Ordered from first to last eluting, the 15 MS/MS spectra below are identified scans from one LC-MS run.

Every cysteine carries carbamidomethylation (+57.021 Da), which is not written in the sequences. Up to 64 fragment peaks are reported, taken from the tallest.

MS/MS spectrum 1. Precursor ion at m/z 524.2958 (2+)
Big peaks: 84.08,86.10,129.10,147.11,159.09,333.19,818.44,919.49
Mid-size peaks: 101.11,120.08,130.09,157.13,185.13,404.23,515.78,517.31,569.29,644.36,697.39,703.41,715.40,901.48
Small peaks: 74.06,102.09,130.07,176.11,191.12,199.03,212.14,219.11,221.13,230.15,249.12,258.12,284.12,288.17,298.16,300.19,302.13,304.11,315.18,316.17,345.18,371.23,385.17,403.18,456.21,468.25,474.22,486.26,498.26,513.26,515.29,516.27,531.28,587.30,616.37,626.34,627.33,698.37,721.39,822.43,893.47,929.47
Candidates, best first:
* KTDSVLAWK (99%)
Modified residues: none
Bond coverage: 7 of 8
Protein: CAP-Gly domain-containing protein (SMACR_02414, A0A8S8ZE01)
Labelled peaks: 84.08 K-NH3 immonium, 129.10 y1-H2O, 919.49 y8, 147.11 y1, 86.10 L/I immonium, 333.19 y2, 159.09 W immonium, 818.44 y7, 130.09 y1-NH3, 404.23 y3, 715.40 b7, 703.41 y6, 157.13 internal LA-CO, 517.31 y4, 185.13 internal LA, 515.78 precursor-NH3++, 901.48 b8, 101.11 a1, 644.36 b6, 697.39 b7-H2O, 316.17 y2-NH3, 230.15 b2, 345.18 b3, 515.29 precursor-H2O++, 531.28 b5, 315.18 y2-H2O, 698.37 b7-NH3, 304.11 internal TDS, 302.13 internal DSV, 627.33 b6-NH3, 212.14 b2-H2O, 258.12 internal AW, 371.23 internal SVLA, 513.26 b5-H2O, 300.19 internal SVL, 284.12 internal DSV-H2O, 403.18 internal TDSV, 74.06 T immonium

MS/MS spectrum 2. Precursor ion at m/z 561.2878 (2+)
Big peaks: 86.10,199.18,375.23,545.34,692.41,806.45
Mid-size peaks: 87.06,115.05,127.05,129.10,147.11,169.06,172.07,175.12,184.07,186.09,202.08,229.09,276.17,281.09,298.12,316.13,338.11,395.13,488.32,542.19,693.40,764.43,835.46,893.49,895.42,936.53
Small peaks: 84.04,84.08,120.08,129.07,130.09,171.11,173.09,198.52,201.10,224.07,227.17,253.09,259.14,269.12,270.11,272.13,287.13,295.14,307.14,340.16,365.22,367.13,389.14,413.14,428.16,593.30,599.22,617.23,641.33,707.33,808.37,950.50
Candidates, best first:
* GGGGSNFGIVTR (99%)
Modified residues: none
Bond coverage: 10 of 11
Protein: FAD-binding PCMH-type domain-containing protein (SMACR_03197, A0A8S9A2G7)
Labelled peaks: 545.34 y5, 692.41 y6, 375.23 y3, 806.45 y7, 86.10 L/I immonium, 276.17 y2, 488.32 y4, 893.49 y8, 175.12 y1, 115.05 b2, 298.12 b5-H2O, 229.09 b4, 184.07 internal SN-H2O, 87.06 a2, 202.08 internal SN, 316.13 b5, 172.07 b3, 120.08 F immonium, 413.14 b6-NH3, 201.10 a4, 950.50 y9, 259.14 y2-NH3, 617.23 b8-NH3, 171.11 internal GI
Likely also present: GQTAASLQAFK, 2+, precursor 561.30. Ions: 147.11 y1, 186.09 b2, 287.13 b3, 365.22 y3, 693.40 y6, 764.43 y7, 835.46 y8

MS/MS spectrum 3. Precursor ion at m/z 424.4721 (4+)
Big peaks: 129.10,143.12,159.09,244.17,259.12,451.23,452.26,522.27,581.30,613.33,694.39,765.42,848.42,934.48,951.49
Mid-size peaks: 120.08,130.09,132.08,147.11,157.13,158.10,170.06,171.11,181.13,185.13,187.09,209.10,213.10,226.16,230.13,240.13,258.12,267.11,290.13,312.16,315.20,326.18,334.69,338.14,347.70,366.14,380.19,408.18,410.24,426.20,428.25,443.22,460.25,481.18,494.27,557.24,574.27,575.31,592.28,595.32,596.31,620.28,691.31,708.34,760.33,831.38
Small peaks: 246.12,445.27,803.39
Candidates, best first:
* GLKEQGMWALEHAPK (99%)
Modified residues: none
Bond coverage: 11 of 14
Protein: Leukotriene A-4 hydrolase homolog (SMACR_09169, A0A8S9A0X3)
Labelled peaks: 159.09 W immonium, 765.42 y7, 143.12 a2, 694.39 y6, 129.10 y1-H2O, 934.48 y8-NH3, 244.17 y2, 951.49 y8, 581.30 y5, 451.23 internal ALEH, 613.33 b6, 452.26 y4, 315.20 y3, 338.14 internal EHA, 157.13 internal AL-CO, 147.11 y1, 230.13 internal WA-CO, 443.22 internal KEQG, 209.10 internal HA, 596.31 b6-NH3, 267.11 internal EH, 380.19 internal LEH, 171.11 b2, 258.12 internal WA, 226.16 y2-H2O, 347.70 y6++, 595.32 b6-H2O, 410.24 b4-H2O, 428.25 b4, 130.09 y1-NH3, 185.13 internal AL

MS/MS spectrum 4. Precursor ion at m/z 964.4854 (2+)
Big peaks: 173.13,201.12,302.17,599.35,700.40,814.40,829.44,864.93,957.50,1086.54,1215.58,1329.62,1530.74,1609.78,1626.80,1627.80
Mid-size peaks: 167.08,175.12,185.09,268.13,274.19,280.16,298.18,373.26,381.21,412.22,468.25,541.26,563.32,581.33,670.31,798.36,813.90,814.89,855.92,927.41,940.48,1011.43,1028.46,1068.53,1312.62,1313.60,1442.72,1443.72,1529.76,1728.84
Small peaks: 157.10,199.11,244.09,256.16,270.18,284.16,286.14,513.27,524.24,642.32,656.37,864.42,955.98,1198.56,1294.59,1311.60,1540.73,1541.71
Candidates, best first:
* SLTPSINEEQETPEVVR (99%)
Modified residues: none
Bond coverage: 13 of 16
Protein: Calcium-transporting ATPase (SMACR_03383, A0A8S8ZPZ8)
Labelled peaks: 1329.62 b12, 1086.54 y9, 957.50 y8, 700.40 y6, 201.12 b2, 1609.78 y14-NH3, 829.44 y7, 1215.58 y10, 173.13 a2, 1626.80 y14, 302.17 b3, 1443.72 y12 M+1, 813.90 y14++, 185.09 internal PS, 280.16 internal PSI-H2O, 175.12 y1, 855.92 y15-NH3++, 1442.72 y12, 274.19 y2, 541.26 internal PSINE, 412.22 internal PSIN, 581.33 b6-H2O, 373.26 y3, 670.31 internal PSINEE, 381.21 b4-H2O, 940.48 y8-NH3, 268.13 internal TPS-H2O, 298.18 internal PSI, 167.08 internal PS-H2O, 1529.76 y13, 468.25 b5-H2O, 1068.53 y9-H2O, 955.98 precursor-NH3++, 244.09 internal NE, 199.11 internal TP, 157.10 internal PS-CO, 1198.56 y10-NH3, 864.42 y15++, 286.14 internal TPS, 1311.60 b12-H2O, 284.16 b3-H2O

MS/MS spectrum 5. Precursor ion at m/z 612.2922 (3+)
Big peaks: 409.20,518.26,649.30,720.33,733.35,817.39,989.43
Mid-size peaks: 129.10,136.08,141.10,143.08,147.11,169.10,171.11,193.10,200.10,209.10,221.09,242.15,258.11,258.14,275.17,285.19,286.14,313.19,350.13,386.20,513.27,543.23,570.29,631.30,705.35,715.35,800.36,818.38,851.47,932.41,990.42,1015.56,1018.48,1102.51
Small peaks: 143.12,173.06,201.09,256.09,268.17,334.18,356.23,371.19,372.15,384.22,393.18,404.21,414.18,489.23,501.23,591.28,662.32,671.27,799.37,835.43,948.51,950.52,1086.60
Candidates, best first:
* AAGLAEGYLGDPAMNEQK (99%)
Modified residues: none
Bond coverage: 16 of 17
Protein: Alpha-aminoadipate reductase (SMACR_01210, A0A8S8ZNX2)
Labelled peaks: 817.39 y7, 649.30 y5, 989.43 y9, 409.20 y7++, 720.33 y6, 518.26 y4, 733.35 b8, 136.08 Y immonium, 200.10 b3, 285.19 a4, 818.38 y15++, 543.23 internal PAMNE, 715.35 b8-H2O, 313.19 b4, 705.35 a8, 129.10 y1-H2O, 143.08 b2, 169.10 internal PA, 286.14 internal LGD, 258.14 y2-NH3, 141.10 internal PA-CO, 570.29 b7, 275.17 y2, 800.36 y7-NH3, 932.41 y8, 147.11 y1, 1018.48 b11, 258.11 internal EQ, 1102.51 y10, 242.15 internal AGL, 386.20 y3-H2O, 513.27 b6, 171.11 internal GL, 193.10 internal GY-CO, 221.09 internal GY, 350.13 internal EGY, 384.22 b5, 404.21 y3, 143.12 internal GL-CO, 201.09 internal AE, 501.23 y4-NH3, 356.23 a5, 414.18 internal PAMN, 334.18 internal GYL, 371.19 internal GLAE, 799.37 y7-H2O, 372.15 internal NEQ, 173.06 internal GD

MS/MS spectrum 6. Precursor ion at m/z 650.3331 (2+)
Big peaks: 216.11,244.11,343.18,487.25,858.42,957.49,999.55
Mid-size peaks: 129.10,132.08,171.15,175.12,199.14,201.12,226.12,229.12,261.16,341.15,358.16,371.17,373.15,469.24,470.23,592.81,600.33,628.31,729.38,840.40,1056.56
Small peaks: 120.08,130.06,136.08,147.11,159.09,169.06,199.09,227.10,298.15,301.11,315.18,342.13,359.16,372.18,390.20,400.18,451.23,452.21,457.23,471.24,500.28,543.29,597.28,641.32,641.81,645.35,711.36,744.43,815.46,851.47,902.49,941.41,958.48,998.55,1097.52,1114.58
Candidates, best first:
* GWVVEELPENK (99%)
Modified residues: none
Bond coverage: 9 of 10
Protein: Myosin type II heavy chain (SMACR_01243, A0A8S8ZIF4)
Labelled peaks: 244.11 b2, 487.25 y4, 957.49 y8, 858.42 y7, 343.18 b3, 216.11 a2, 1056.56 y9, 261.16 y2, 600.33 y5, 729.38 y6, 171.15 internal VV-CO, 470.23 y4-NH3, 229.12 internal VE, 358.16 internal VEE, 341.15 internal PEN, 201.12 internal VE-CO, 199.14 internal VV, 469.24 y4-H2O, 129.10 y1-H2O, 315.18 a3, 711.36 y6-H2O, 227.10 internal PE, 147.11 y1, 372.18 y3-H2O, 159.09 W immonium, 457.23 internal VVEE, 390.20 y3, 471.24 internal VEEL
Likely also present: NADPSAVDLLER, 2+, precursor 650.33. Ions: 175.12 y1, 301.11 b3, 645.35 y5, 744.43 y6, 815.46 y7, 902.49 y8, 999.55 y9, 1114.58 y10

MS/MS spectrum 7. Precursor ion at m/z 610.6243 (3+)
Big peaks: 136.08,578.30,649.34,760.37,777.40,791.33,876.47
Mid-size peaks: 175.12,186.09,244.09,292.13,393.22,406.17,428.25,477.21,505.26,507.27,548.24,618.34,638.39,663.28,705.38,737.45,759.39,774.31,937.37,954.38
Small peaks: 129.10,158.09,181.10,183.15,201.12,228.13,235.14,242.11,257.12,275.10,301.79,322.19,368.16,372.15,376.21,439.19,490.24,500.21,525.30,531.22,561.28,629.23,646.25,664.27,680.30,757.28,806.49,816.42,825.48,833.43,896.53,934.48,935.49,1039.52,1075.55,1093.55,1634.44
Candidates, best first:
* YQNAADQYVQAANAFR (99%)
Modified residues: none
Bond coverage: 14 of 15
Protein: Vesicular-fusion protein SEC17 (SMACR_02395, A0A8S8ZJ07)
Labelled peaks: 777.40 y7, 136.08 Y immonium, 649.34 y6, 578.30 y5, 876.47 y8, 760.37 y7-NH3, 791.33 b7, 774.31 b7-NH3, 507.27 y4, 292.13 b2, 175.12 y1, 477.21 b4, 663.28 b6, 548.24 b5, 244.09 internal DQ, 186.09 internal NA, 937.37 b8-NH3, 393.22 y3, 406.17 b3, 257.12 internal NAA, 228.13 internal VQ, 322.19 y2, 1039.52 y9, 646.25 b6-NH3, 275.10 b2-NH3, 158.09 y1-NH3, 561.28 y5-NH3, 531.22 b5-NH3, 490.24 y4-NH3, 372.15 internal NAAD
Likely also present: KGELPIVSATQSLEASAK, 3+, precursor 610.34. Ions: 428.25 b4, 505.26 y5, 525.30 b5, 618.34 y6, 638.39 b6, 705.38 y7, 737.45 b7, 833.43 y8, 934.48 y9

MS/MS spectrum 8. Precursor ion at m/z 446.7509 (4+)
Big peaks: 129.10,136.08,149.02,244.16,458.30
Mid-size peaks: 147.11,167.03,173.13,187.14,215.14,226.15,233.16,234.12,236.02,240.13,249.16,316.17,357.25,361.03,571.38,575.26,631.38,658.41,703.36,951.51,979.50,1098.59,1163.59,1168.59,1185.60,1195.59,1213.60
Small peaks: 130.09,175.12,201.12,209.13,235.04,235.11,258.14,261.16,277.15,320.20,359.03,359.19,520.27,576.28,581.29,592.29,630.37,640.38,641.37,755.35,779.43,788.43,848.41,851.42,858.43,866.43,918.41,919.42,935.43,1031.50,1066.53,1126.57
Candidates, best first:
* KETTDKYLFSITLPK (99%)
Modified residues: none
Bond coverage: 12 of 14
Protein: Secretory phospholipase A2 (SMACR_09519, A0A8S8ZV95)
Labelled peaks: 244.16 y2, 458.30 y4, 129.10 y1-H2O, 136.08 Y immonium, 226.15 y2-H2O, 147.11 y1, 187.14 internal IT-CO, 979.50 b8, 357.25 y3, 951.51 a8, 173.13 internal SI-CO, 1185.60 a10, 1098.59 a9, 233.16 internal LF-CO, 249.16 internal YL-CO, 571.38 y5, 1195.59 b10-H2O, 1213.60 b10, 658.41 y6, 703.36 b6, 575.26 b5, 240.13 b2-H2O, 215.14 internal IT, 130.09 y1-NH3, 866.43 b7, 277.15 internal YL, 1126.57 b9, 235.11 internal FS, 848.41 b7-H2O, 520.27 internal DKYL, 359.19 b3, 258.14 b2, 201.12 internal SI, 261.16 internal LF

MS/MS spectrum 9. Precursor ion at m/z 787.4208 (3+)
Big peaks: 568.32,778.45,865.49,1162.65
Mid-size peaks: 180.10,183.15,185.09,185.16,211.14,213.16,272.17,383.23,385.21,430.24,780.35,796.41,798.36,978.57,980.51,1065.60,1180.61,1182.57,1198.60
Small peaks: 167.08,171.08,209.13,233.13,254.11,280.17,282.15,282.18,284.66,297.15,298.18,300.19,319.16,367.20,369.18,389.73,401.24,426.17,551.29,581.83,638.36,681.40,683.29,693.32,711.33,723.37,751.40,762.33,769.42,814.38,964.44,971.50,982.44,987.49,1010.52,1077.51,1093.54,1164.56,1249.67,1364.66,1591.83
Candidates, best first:
* LVSTPPSSPSGTSPSLSPLPAQPR (99%)
Modified residues: none
Bond coverage: 14 of 23
Protein: Xylulose kinase (SMACR_02164, A0A8S8ZWA5)
Labelled peaks: 778.45 y7, 568.32 y5, 865.49 y8, 1162.65 y11, 980.51 y20++, 185.16 a2, 213.16 b2, 183.15 internal PL-CO, 383.23 b4-H2O, 272.17 y2, 978.57 y9, 211.14 internal PL, 1065.60 y10, 185.09 internal PS, 1198.60 b13, 385.21 internal VSTP, 796.41 y16++, 751.40 b8-H2O, 284.66 y5++, 971.50 y20-H2O++, 769.42 b8, 681.40 y6, 280.17 internal PSL-H2O, 369.18 internal PPSS, 297.15 internal PAQ, 1364.66 b15-H2O, 298.18 internal PSL, 282.18 b3-H2O, 581.83 y11++, 401.24 b4, 389.73 y7++, 1249.67 y12, 1010.52 b11, 1591.83 y16, 1093.54 b12-H2O, 282.15 internal PPS, 300.19 b3, 551.29 y5-NH3

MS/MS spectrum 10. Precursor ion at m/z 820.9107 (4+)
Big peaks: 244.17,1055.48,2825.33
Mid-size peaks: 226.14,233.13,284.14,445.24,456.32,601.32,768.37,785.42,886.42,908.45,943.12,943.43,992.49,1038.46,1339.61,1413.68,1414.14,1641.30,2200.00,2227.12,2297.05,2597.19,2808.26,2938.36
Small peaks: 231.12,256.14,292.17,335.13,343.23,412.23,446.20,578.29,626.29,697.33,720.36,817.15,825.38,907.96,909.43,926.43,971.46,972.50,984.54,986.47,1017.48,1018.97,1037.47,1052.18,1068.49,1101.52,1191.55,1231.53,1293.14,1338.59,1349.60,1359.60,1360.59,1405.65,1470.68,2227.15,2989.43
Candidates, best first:
* KYGNYAAGTEPWKQYGRPNDWNIDLVPK (99%)
Modified residues: none
Bond coverage: 14 of 27
Protein: Rab GDP dissociation inhibitor (SMACR_01701, A0A8S9A132)
Labelled peaks: 244.17 y2, 2825.33 b24, 1055.48 b10, 2808.26 b24-NH3, 2597.19 b22, 2938.36 b25, 768.37 b7, 2297.05 b20, 284.14 internal PW, 456.32 y4, 1038.46 b10-NH3, 1338.59 b12, 697.33 b6, 926.43 b9, 2989.43 y26, 256.14 internal PW-CO, 343.23 y3, 335.13 internal YGN, 292.17 b2, 825.38 b8, 1037.47 b10-H2O, 446.20 b4-NH3, 984.54 y8, 907.96 y15++, 626.29 b5, 412.23 internal PWK, 909.43 b9-NH3

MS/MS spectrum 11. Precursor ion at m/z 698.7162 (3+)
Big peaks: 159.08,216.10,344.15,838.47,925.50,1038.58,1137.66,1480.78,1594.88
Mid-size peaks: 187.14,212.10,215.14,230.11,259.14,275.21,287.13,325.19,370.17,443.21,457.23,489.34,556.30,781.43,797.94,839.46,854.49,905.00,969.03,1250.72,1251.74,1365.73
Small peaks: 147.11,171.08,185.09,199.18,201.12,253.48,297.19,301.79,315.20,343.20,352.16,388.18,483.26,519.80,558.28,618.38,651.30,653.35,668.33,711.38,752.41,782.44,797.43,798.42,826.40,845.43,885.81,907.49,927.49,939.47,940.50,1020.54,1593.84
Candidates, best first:
* SAGATIIDDLVLSGYETLKK (99%)
Modified residues: none
Bond coverage: 15 of 19
Protein: Amidase domain-containing protein (SMACR_00502, A0A8S9A442)
Labelled peaks: 1038.58 y9, 925.50 y8, 216.10 b3, 1137.66 y10, 159.08 b2, 1480.78 y13, 344.15 internal IDD, 838.47 y7, 187.14 internal TI-CO, 215.14 internal TI, 230.11 internal GAT, 457.23 internal IIDD, 259.14 a4, 212.10 internal GAT-H2O, 275.21 y2, 443.21 internal DDLV, 287.13 b4, 489.34 y4, 370.17 b5-H2O, 1250.72 y11, 483.26 b6-H2O, 797.43 y14++, 618.38 y5, 1593.84 y14, 343.20 internal GATI, 826.40 b9-H2O, 907.49 y8-H2O, 519.80 y9++, 147.11 y1, 388.18 b5, 711.38 b8-H2O, 939.47 b10-H2O, 201.12 internal LS

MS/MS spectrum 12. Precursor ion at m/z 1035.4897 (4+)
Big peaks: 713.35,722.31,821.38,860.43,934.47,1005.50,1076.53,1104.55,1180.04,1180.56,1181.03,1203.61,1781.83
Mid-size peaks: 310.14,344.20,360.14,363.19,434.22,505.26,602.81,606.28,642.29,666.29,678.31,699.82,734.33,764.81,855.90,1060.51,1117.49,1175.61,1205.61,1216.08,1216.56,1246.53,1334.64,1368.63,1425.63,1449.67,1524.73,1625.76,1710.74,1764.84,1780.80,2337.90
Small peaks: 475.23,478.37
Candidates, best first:
* RLGEQEFPFVMNNFAPPDMVGHTGVYEAAIVGCAATDK (90%)
Modified residues: only the fixed ones
Bond coverage: 17 of 37
Protein: 2,3-bisphosphoglycerate-independent phosphoglycerate mutase (SMACR_03693, A0A8S9A4J1)
Labelled peaks: 860.43 b7, 1203.61 b10, 722.31 y7, 821.38 y8, 1180.56 b21-NH3++, 1104.55 b9, 1076.53 y11, 713.35 b6, 1180.04 y23++, 934.47 y9, 1005.50 y10, 1334.64 b11, 1368.63 y13, 363.19 y3, 1524.73 y15, 505.26 y5, 434.22 y4, 310.14 internal PPD, 344.20 internal PFV, 1625.76 y16, 475.23 internal PFVM

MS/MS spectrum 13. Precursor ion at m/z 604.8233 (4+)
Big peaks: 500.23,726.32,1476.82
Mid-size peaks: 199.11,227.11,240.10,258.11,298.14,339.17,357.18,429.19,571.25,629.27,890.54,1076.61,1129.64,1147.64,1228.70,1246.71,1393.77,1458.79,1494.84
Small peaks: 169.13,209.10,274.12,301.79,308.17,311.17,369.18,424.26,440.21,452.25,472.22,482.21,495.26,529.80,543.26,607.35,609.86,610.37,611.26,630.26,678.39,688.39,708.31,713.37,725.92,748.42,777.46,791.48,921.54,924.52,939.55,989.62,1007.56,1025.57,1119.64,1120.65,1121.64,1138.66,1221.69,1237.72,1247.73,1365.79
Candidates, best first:
* EQVIKDLLHAVFTPVPEAMAAH (99%)
Modified residues: none
Bond coverage: 13 of 21
Protein: V-type proton ATPase subunit G (SMACR_08677, A0A8S8ZHG3)
Labelled peaks: 726.32 y7, 500.23 y5, 1476.82 b13-H2O, 1147.64 b10, 1246.71 b11, 258.11 b2, 339.17 b3-H2O, 199.11 internal TP, 571.25 internal PEAMAA, 1076.61 b9, 429.19 y4, 1494.84 b13, 1129.64 b10-H2O, 240.10 b2-H2O, 1393.77 b12, 629.27 y6, 357.18 b3, 1228.70 b11-H2O, 939.55 b8, 452.25 b4-H2O, 209.10 y2-H2O, 274.12 internal AMA, 611.26 y6-H2O, 529.80 b9-H2O++, 713.37 b6, 1119.64 a10, 1365.79 a12, 688.39 b12-H2O++, 921.54 b8-H2O, 708.31 y7-H2O, 308.17 internal HAV

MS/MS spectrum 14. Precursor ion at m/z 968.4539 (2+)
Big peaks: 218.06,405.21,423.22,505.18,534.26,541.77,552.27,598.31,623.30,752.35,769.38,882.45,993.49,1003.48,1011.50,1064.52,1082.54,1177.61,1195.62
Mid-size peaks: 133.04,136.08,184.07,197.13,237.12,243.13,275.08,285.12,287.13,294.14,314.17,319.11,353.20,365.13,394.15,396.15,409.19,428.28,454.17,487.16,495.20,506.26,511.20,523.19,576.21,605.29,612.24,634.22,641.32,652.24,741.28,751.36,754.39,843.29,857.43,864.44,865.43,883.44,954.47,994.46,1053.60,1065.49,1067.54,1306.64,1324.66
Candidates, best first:
* QPLTEAEIEAIETGCGFA (99%)
Modified residues: only the fixed ones
Bond coverage: 10 of 17
Protein: Mitochondrial ribosomal protein (SMACR_03610, A0A8S9A537)
Labelled peaks: 1082.54 b10, 1064.52 b10-H2O, 1011.50 b9, 752.35 b7-NH3, 1177.61 b11-H2O, 1195.62 b11, 623.30 b6-NH3, 769.38 b7, 993.49 b9-H2O, 552.27 b5-NH3, 882.45 b8, 218.06 internal GC, 423.22 b4-NH3, 365.13 internal CGF, 865.43 b8-NH3, 751.36 b7-H2O, 275.08 internal GCG, 612.24 y6, 1065.49 b10-NH3, 133.04 C(cam) immonium, 243.13 internal EI, 237.12 y2, 994.46 b9-NH3, 454.17 y4, 511.20 y5, 319.11 internal TGC, 1324.66 b12, 864.44 b8-H2O, 1306.64 b12-H2O, 314.17 internal AEI, 741.28 y7, 294.14 y3

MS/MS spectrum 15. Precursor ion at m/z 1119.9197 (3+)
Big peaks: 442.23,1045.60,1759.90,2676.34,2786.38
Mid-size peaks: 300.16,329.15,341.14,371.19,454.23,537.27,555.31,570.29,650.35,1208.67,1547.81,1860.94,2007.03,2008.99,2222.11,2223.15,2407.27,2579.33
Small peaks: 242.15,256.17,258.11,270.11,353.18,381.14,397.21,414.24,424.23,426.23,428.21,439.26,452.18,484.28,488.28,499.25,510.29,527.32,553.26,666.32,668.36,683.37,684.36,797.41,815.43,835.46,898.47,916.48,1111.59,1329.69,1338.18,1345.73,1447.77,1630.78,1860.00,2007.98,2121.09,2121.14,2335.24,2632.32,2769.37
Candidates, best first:
* AAIDALQPGDAITIFTPDTTHYPIALYAIER (99%)
Modified residues: none
Bond coverage: 16 of 30
Protein: Gfo/Idh/MocA-like oxidoreductase N-terminal domain-containing protein (SMACR_06595, A0A8S8ZXE7)
Labelled peaks: 1759.90 y15, 1045.60 y9, 442.23 b5, 2786.38 y25-NH3, 1860.94 y16, 555.31 b6, 371.19 b4, 1208.67 y10, 300.16 internal AID, 1547.81 y13, 454.23 internal PGDAI, 341.14 internal PGDA, 1338.18 y24++, 1345.73 y11, 2335.24 y20, 527.32 a6, 270.11 internal PGD, 414.24 a5, 683.37 b7, 1329.69 y24-NH3++, 2121.09 y18, 256.17 b3, 424.23 b5-H2O, 835.46 y7, 242.15 internal LQ, 488.28 y4, 353.18 b4-H2O, 1111.59 y19++, 428.21 internal DALQ

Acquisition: The sample derives from Sordaria macrospora. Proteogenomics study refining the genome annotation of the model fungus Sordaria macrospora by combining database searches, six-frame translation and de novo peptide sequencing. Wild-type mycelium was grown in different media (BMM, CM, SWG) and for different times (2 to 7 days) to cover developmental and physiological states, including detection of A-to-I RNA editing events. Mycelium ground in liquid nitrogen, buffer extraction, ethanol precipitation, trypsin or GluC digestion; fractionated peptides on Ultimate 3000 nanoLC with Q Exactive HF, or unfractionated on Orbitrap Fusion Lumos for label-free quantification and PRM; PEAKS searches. Recorded for this sample: strain: R19027 (wild type); genotype: wild type; genome: PRJNA391581; material: mycelium; time: 7 days; medium: BMM liquid medium; method: trypsin digestion, pH 8. Proteolysis: trypsin.